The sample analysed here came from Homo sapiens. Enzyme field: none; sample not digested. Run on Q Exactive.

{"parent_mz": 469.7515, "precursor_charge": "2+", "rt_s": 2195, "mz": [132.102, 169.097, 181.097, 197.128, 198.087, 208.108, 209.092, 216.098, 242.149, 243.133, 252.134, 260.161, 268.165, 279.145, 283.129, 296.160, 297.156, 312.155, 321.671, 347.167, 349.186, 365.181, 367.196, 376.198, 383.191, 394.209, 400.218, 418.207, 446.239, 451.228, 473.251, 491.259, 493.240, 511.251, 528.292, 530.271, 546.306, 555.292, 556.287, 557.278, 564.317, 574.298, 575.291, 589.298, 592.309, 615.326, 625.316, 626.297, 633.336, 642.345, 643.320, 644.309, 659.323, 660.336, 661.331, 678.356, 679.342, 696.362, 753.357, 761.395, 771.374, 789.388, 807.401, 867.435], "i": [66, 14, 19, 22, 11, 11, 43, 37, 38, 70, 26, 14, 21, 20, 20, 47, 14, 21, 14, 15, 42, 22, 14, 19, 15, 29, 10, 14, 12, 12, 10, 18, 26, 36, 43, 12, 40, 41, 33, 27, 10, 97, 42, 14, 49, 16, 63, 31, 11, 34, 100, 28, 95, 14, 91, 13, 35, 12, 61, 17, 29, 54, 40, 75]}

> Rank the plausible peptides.
QPPAPTSQL (fairly high); else QPAPPTSQL (very low)

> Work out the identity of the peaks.
  132.102 y1
  260.161 y2
  394.209 b4
  491.259 b5
  592.309 b6
  679.342 b7
  807.401 b8
  242.149 y2-H2O
  243.133 y2-NH3
  696.362 y7-NH3
  208.108 b2-H2O
  209.092 b2-NH3
  376.198 b4-H2O
  473.251 b5-H2O
  574.298 b6-H2O
  661.331 b7-H2O
  789.388 b8-H2O
  564.317 a6
  367.196 internal PAPT

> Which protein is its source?
POU domain, class 6, transcription factor 2 (POU6F2, P78424), residues 234 to 242.

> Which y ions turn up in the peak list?
y1 and y2.

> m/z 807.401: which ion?
The signal at m/z 807.401 corresponds to b8, namely the first 8 residues (QPPAPTSQ), charge 1+.